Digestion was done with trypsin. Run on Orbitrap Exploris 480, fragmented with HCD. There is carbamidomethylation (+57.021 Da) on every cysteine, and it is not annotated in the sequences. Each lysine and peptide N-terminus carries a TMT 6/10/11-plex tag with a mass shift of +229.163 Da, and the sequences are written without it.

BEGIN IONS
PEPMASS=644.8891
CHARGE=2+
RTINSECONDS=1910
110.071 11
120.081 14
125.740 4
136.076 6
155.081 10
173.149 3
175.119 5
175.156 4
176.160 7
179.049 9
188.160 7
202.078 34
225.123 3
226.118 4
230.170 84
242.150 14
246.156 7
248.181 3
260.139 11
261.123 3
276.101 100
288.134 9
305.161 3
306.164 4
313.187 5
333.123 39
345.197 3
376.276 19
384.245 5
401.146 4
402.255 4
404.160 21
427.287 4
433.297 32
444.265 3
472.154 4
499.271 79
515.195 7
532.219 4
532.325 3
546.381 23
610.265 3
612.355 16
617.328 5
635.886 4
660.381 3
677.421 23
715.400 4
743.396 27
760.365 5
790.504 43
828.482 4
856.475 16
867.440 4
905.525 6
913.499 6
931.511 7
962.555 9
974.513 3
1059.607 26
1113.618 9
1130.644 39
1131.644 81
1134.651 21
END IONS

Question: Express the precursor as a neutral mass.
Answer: Multiplying (m/z − 1.00728) by 2 gives a neutral mass of 1287.764 Da.

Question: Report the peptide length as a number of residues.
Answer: 8 amino acid residues.

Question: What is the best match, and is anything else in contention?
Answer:
* PGDIMIGK, probability 99%

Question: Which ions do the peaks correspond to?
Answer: 230.170 = intact tag | 376.276 = y1 | 384.245 = b2 | 433.297 = y2 | 444.265 = y6-H2O++ | 499.271 = b3 | 546.381 = y3 | 612.355 = b4 | 635.886 = prec-H2O++ | 677.421 = y4 | 715.400 = a5 | 743.396 = b5 | 790.504 = y5 | 828.482 = a6 | 856.475 = b6 | 905.525 = y6 | 913.499 = b7 | 962.555 = y7

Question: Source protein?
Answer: DNA-directed RNA polymerase subunit beta (rpoB, A0A1Z3W4T4, Chryseobacterium indologenes), residues 847 to 854 (shared; other genes: 1).